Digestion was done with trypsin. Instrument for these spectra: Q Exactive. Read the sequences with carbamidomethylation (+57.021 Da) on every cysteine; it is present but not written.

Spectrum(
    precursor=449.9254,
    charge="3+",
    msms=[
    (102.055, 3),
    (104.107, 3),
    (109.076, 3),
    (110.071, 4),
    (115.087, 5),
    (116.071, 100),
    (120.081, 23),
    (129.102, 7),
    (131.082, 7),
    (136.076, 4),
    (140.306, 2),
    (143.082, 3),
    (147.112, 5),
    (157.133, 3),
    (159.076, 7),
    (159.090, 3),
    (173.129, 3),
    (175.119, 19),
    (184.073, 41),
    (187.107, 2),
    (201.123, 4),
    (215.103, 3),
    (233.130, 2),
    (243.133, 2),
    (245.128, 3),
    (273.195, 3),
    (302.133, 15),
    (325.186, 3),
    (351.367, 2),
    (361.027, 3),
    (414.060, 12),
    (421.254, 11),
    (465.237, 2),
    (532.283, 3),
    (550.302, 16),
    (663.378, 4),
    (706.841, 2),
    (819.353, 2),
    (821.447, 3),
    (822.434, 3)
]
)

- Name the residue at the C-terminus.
  Arginine (R)

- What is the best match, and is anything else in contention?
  {"AASLIASALEFVR": 0.99}

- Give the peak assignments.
  120.08 immonium F, 175.12 y1, 550.30 y4, 421.25 y3, 115.09 a2, 663.38 y5, 102.06 immonium E, 325.19 b4-H2O, 821.45 y7, 143.08 b2, 532.28 y4-H2O

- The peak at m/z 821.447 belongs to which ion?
  Peak m/z 821.447 -> y7: the last 7 residues (SALEFVR), charge 1+.

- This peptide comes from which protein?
  Carnitine acetyl transferase (NCU01611, Q1K558), residues 122 to 134.

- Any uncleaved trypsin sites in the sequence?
  Missed cleavages: none.